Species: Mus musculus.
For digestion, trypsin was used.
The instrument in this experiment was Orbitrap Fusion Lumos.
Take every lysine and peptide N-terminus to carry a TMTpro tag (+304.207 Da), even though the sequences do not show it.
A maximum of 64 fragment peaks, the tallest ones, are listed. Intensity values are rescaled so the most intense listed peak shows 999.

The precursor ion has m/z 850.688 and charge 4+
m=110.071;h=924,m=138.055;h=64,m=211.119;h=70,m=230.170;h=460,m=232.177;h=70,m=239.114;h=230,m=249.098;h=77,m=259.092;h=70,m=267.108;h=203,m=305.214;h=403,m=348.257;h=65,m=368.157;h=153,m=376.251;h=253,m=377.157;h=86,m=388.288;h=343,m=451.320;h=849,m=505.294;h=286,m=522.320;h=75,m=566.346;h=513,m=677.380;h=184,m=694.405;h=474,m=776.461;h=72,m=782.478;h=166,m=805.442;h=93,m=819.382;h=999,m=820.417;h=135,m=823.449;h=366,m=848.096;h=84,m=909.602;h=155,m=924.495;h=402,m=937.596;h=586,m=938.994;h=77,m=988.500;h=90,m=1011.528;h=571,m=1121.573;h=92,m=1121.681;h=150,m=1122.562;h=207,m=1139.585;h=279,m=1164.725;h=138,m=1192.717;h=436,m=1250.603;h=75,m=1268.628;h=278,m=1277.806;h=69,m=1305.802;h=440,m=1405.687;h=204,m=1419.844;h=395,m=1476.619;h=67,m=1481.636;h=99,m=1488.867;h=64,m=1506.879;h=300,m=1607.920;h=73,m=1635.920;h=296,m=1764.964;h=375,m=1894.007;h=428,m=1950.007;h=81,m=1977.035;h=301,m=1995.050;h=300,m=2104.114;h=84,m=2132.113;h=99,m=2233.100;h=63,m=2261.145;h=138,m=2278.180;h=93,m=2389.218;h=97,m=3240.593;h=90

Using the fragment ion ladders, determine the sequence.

Precursor neutral mass is 3398.723 Da (m/z 850.688, charge state 4+).

y series (read from the C-terminus; start 19.018, water plus a proton):
y1 451.320: +432.302 = K(+304.21)
y2 566.346: +115.026 = D
y3 694.405: +128.059 = Q
y4 823.449: +129.044 = E
y5 924.495: +101.046 = T
y6 1011.528: +87.033 = S
y7 1139.585: +128.057 = Q
y8 1268.628: +129.043 = E
y9 1405.687: +137.059 = H
From the last y ion to the whole peptide (MH+): 1994.04 = a stretch that the mass alone does not identify

b ions: N-terminus first, starting mass one proton (1.007):
b1 376.251: +375.244 = A with the terminal +304.21
b2 505.294: +129.043 = E
b3 937.596: +432.302 = K(+304.21)
b5 1121.681: +184.085 = a gap consistent with P + S
b6 1192.717: +71.036 = A
b7 1305.802: +113.085 = L/I
b8 1419.844: +114.042 = N
b9 1506.879: +87.035 = S
b10 1635.920: +129.041 = E
b11 1764.964: +129.044 = E
b12 1894.007: +129.043 = E
b13 1995.050: +101.043 = T
b14 2132.113: +137.063 = H
b15 2261.145: +129.032 = E
b16 2389.218: +128.073 = Q

Reading, N- to C-terminus: AEK{184.085}ALNSEEETHEQSTEQDK (unresolved stretches are given as masses). Read L as L or I.

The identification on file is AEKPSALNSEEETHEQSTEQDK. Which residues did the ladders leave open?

184.085: PS, 184.085 by calculation
Whole peptide: calculated 3398.726 Da, measured 3398.723.

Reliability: very strong
Assigned peaks: y1 +K at 451.320; y2 +D at 566.346; y3 +Q at 694.405; y4 +E at 823.449; y5 +T at 924.495; y6 +S at 1011.528; y7 +Q at 1139.585; y8 +E at 1268.628; y9 +H at 1405.687; b1 +A at 376.251; b2 +E at 505.294; b3 +K at 937.596; b5 +PS at 1121.681; b6 +A at 1192.717; b7 +L at 1305.802; b8 +N at 1419.844; b9 +S at 1506.879; b10 +E at 1635.920; b11 +E at 1764.964; b12 +E at 1894.007; b13 +T at 1995.050; b14 +H at 2132.113; b15 +E at 2261.145; b16 +Q at 2389.218; y3-NH3 at 677.380; y4-H2O at 805.442; y7-H2O at 1121.573; y7-NH3 at 1122.562; b9-H2O at 1488.867; b12-NH3^2 at 938.994; b13-H2O at 1977.035; a1 at 348.257; a3 at 909.602; a6 at 1164.725; a7 at 1277.806; a10 at 1607.920; a14 at 2104.114; int TH-CO at 211.119; int TH at 239.114; int HE-H2O at 249.098; int EE at 259.092; int HE at 267.108; int ETH at 368.157; imm H at 110.071; cleaved tag at 305.214